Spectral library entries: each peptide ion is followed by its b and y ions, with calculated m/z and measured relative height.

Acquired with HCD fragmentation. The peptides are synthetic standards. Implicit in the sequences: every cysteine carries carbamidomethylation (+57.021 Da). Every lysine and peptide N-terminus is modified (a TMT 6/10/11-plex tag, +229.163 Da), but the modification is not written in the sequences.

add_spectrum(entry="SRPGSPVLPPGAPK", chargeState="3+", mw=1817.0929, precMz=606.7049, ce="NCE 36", mzs=[237.168, 272.686, 317.202, 349.724, 357.708, 376.276, 398.250, 406.235, 455.769, 473.328, 512.311, 544.366, 560.837, 601.387, 637.875, 673.406, 698.440, 714.410, 795.493, 811.462, 908.577, 910.531, 1023.615, 1345.779], intensities=[600, 100, 200, 3300, 500, 700, 9999, 600, 3798, 6899, 5497, 800, 1999, 2600, 400, 400, 6801, 200, 4499, 100, 200, 2600, 4599, 300], label=["y2++", "y3++", "b1+", "y5++", "b5++", "y1+", "y6++", "b6++", "b7++", "y2+", "b8++", "y3+", "b9++", "y4+", "b11++", "y12++", "y5+", "b5+", "y6+", "b6+", "y7+", "b7+", "b8+", "b12+"])

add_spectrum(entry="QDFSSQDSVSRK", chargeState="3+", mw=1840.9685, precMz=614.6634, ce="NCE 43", mzs=[120.081, 310.208, 358.229, 359.742, 376.276, 403.258, 460.772, 473.256, 524.801, 568.317, 611.833, 619.409, 620.324, 685.367, 707.356, 733.857, 742.881, 794.388, 805.509, 920.536, 922.447, 1037.474, 1124.506, 1135.627, 1222.659], intensities=[1999, 500, 2900, 400, 6298, 9999, 400, 9398, 300, 500, 600, 400, 2900, 3300, 2900, 400, 3000, 1500, 1300, 400, 400, 1999, 400, 400, 300], label=["imm F", "y3++", "b1+", "y4++", "y1+", "y5++", "y6++", "b2+", "y7++", "y8++", "y9++", "y3+", "b3+", "y10++", "b4+", "b11++", "y11++", "b5+", "y5+", "y6+", "b6+", "b7+", "b8+", "y8+", "y9+"])

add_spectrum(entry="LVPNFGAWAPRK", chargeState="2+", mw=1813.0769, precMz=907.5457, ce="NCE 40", mzs=[343.254, 376.276, 442.323, 532.377, 629.430, 653.418, 686.888, 700.467, 736.422, 800.487, 857.508, 886.546, 928.545, 957.583, 1014.605, 1114.625, 1161.673, 1185.662, 1275.716, 1372.769, 1471.837], intensities=[9999, 1999, 3798, 100, 800, 300, 800, 500, 200, 200, 200, 300, 400, 200, 600, 500, 300, 200, 400, 4499, 600], label=["b1+", "y1+", "b2+", "y2+", "y3+", "b4+", "y10++", "y4+", "y11++", "b5+", "b6+", "y5+", "b7+", "y6+", "y7+", "b8+", "y8+", "b9+", "y9+", "y10+", "y11+"])

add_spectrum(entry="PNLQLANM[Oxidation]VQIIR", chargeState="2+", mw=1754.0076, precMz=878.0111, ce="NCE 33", mzs=[175.119, 288.203, 401.287, 441.266, 529.346, 554.350, 628.414, 682.409, 775.449, 795.493, 866.530, 889.492, 960.530, 980.573, 1073.614, 1127.608, 1201.672, 1226.677, 1314.756], intensities=[9999, 1666, 1153, 5258, 1410, 5512, 1538, 8588, 513, 5385, 5000, 641, 1282, 2693, 1153, 897, 1025, 513, 641], label=["y1+", "y2+", "y3+", "b2+", "y4+", "b3+", "y5+", "b4+", "y6+", "b5+", "b6+", "y7+", "y8+", "b7+", "y9+", "b8+", "y10+", "b9+", "y11+"])

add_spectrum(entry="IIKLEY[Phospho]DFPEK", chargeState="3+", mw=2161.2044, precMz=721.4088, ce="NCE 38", mzs=[301.689, 343.254, 376.276, 407.302, 456.338, 463.844, 505.318, 528.365, 602.371, 649.880, 707.393, 749.440, 780.928, 853.944, 864.466, 893.975, 910.486, 1107.496, 1236.539, 1413.780, 1560.848], intensities=[700, 3100, 7499, 3300, 2199, 2099, 1200, 4399, 6699, 1300, 9999, 5898, 2500, 900, 600, 1000, 1300, 900, 400, 400, 500], label=["y3++", "b1+", "y1+", "b3++", "b2+", "b4++", "y2+", "b5++", "y3+", "b6++", "b7++", "y4+", "b8++", "y9++", "y5+", "b10++", "y10++", "y6+", "y7+", "b7+", "b8+"])

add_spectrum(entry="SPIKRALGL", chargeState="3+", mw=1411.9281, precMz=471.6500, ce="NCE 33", mzs=[132.102, 189.123, 317.202, 442.802, 500.347, 548.874], intensities=[2221, 5556, 5556, 4443, 1111, 9999], label=["y1+", "y2+", "b1+", "b4++", "y7++", "y8++"])